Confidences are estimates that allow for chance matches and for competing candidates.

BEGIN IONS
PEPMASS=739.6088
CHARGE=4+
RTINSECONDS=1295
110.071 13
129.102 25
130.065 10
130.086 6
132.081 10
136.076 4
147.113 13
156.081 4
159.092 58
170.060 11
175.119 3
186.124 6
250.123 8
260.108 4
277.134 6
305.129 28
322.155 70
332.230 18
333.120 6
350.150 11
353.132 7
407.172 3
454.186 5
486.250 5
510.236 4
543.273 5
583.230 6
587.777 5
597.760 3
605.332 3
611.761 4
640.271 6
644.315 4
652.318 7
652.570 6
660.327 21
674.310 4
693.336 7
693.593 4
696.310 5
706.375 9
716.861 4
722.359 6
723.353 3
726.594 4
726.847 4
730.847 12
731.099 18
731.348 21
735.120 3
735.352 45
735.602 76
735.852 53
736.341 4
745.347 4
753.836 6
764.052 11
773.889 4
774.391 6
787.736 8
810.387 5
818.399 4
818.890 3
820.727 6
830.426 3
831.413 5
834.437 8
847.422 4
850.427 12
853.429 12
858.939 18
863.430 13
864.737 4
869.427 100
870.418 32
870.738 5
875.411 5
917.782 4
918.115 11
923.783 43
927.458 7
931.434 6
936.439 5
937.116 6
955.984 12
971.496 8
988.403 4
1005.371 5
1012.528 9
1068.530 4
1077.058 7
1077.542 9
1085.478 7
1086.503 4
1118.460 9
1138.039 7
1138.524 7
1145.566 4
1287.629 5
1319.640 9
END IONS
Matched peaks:
imm. H	110.071
y1-H2O	129.102
y1-NH3	130.086
imm. Y	136.076
y1	147.113
imm. W	159.092
int. GK	186.124
int. GMA	260.108
a2	322.155
y3	332.230
b2	350.150
b3	407.172
y9 2+	486.250
y10 2+	543.273
y6	605.332
y25 4+	652.318
y25 4+ isotope	652.570
y12 2+	660.327
b13-H2O 2+	696.310
y7	706.375
y13 2+	716.861
precursor-NH3 4+	735.352
precursor-NH3 4+ isotope	735.602
precursor-NH3 4+ 2nd isotope	735.852
b14-NH3 2+	753.836
y21 3+	764.052
y14 2+	773.889
y14 2+ isotope	774.391
y22 3+	787.736
b15-NH3 2+	810.387
b15 2+	818.890
y15 2+	830.426
y23 3+	831.413
y8	834.437
y24 3+	850.427
y16 2+	858.939
y25 3+	869.427
b24 3+	875.411
y26 3+	923.783
y17 2+	927.458
b26 3+	937.116
y18 2+	955.984
y9	971.496
y19 2+	1012.528
y20-NH3 2+	1068.530
y20 2+	1077.058
y21 2+	1145.566
y12	1319.640
Proposed peptide: WYGGMAHELGHGLNLPHNHQTASDGKK (prob. 0.99)
Calculated monoisotopic mass: 2954.3994 Da
Precursor error: +2.2 ppm
Matched intensity: 67%
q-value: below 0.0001
Species: Akkermansia muciniphila
Observed mass: 2954.406 Da
Residues the ladder does not order: P16-H17, A22-D24, G25-K26

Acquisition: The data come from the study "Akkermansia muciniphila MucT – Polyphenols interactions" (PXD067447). Biological source: Akkermansia muciniphila ATCC BAA-835. Conditions of this sample: strain: MucT (ATCC BAA-835); material: cells; medium: basal medium; treatment: vehicle control; time: 21 h. The sample was digested using trypsin. Spectra were acquired by HCD fragmentation; the instrument was Orbitrap Exploris 480.